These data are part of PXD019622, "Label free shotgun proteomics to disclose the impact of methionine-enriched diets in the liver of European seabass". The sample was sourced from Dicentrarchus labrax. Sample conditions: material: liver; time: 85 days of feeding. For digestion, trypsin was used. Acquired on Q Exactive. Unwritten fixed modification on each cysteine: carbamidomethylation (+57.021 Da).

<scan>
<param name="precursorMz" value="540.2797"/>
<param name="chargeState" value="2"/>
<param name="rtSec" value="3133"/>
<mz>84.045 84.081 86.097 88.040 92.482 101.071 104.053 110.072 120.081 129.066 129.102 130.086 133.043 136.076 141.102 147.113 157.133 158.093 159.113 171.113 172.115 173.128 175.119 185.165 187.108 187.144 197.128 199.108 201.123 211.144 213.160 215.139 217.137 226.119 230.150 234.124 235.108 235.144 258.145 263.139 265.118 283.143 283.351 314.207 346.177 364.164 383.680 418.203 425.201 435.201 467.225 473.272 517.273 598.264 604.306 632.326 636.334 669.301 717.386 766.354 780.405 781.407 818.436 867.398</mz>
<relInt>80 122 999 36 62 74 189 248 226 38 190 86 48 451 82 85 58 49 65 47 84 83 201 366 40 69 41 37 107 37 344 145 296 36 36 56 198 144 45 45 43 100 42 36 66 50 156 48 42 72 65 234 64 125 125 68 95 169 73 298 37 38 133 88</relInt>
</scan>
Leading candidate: VLTPAMYER (0.99)
Mods: none; Theoretical neutral mass: 1078.5481 Da; Matched intensity: 50%; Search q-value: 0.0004
Peak identities: 84.045: imm(E-H2O); 86.097: imm(L/I); 104.053: imm(M); 136.076: imm(Y); 158.093: y(1)-NH3; 171.113: TP-CO internal; 175.119: y(1); 185.165: a(2); 187.144: LT-CO internal; 197.128: LT-H2O internal; 199.108: TP internal; 213.160: b(2); 215.139: LT internal; 314.207: b(3); 383.680: y(6)^2; 425.201: y(7)-H2O^2; 467.225: y(3); 598.264: y(4); 669.301: y(5); 766.354: y(6); 867.398: y(7)